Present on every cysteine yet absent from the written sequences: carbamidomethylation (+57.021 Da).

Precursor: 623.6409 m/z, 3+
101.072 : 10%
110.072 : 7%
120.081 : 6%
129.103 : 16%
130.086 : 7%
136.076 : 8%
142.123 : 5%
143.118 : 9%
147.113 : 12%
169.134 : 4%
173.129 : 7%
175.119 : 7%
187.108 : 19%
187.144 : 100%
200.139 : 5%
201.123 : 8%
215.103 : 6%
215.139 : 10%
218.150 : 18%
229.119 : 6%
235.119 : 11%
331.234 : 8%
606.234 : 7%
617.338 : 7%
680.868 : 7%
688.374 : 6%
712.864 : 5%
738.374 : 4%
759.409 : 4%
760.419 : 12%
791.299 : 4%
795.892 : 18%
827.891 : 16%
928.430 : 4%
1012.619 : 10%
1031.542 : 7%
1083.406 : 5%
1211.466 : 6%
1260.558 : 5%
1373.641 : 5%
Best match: TLN[Deamidated]DM[Oxidation]RQEYEQLIAK
ID confidence: tentative
Measured neutral mass: 1867.901 Da
Peak identities: a2 at 187.144, y2 at 218.150, y13-CH4SO(2+) at 795.892, y13(2+) at 827.891, y1-H2O at 129.103, y1 at 147.113, b2 at 215.139, Imm-Q at 101.072, Imm-Y at 136.076, y3 at 331.234, y2-NH3 at 201.123, y1-NH3 at 130.086, y11-CH4SO(2+) at 680.868, internal LN[Deamidated] at 229.119, y11(2+) at 712.864, y2-H2O at 200.139

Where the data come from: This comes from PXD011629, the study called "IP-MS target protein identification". Sample details: material: SDS-PAGE gel band of immunoprecipitate; treatment: immunoprecipitation with monoclonal antibody; extract: antibody pull-down, in-gel digest. The protease here was trypsin. Fragmented by HCD.